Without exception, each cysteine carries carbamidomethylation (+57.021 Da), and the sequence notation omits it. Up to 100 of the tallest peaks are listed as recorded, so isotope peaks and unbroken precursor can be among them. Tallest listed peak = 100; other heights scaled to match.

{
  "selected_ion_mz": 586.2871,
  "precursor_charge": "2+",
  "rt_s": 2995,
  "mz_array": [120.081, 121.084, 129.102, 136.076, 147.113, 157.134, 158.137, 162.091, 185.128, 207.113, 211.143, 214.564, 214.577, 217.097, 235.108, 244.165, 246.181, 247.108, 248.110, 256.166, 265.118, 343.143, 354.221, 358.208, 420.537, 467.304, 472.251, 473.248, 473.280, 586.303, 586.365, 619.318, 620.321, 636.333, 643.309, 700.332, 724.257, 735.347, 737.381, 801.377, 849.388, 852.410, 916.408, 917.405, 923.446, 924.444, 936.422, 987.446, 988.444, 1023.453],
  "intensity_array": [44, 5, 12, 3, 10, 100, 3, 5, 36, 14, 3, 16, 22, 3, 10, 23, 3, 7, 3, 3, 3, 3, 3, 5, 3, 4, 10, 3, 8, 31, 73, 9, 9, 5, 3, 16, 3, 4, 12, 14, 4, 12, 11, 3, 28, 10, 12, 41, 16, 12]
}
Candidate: AIADTGSM(ox)YVK
Confidence: 99%
Modifications: oxidation on M8; Calculated mass: 1170.5591 Da; Precursor mass error: +0.5 ppm; Intensity explained: 49%; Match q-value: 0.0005; Protein: DUF505 domain-containing protein (NAMH_1115, B9LA53); Protein positions: 545-555; Order not fixed by the main ion series: A1-I2, S7-Y9
Fragment ions:
- y1, 147.113
- y2, 246.181
- y5, 643.309
- y6, 700.332
- y7, 801.377
- y8, 916.408
- y9, 987.446
- b2, 185.128
- b3, 256.166
- y1-H2O, 129.102
- y6-CH4SO, 636.333
- y7-CH4SO, 737.381
- y8-CH4SO, 852.410
- y9-CH4SO, 923.446
- a2, 157.134
- immonium Y, 136.076
- a2 M+1, 158.137
- y8 M+1, 917.405
- y9-CH4SO M+1, 924.444
- y9 M+1, 988.444

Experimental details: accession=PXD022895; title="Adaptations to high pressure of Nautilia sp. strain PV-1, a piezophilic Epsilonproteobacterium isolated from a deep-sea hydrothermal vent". Derived from Nautilia sp. PV-1. Sample details: strain: PV-1; material: cells; genome: NZ_CP026530. Digested with trypsin. The instrument in this experiment was Q Exactive HF.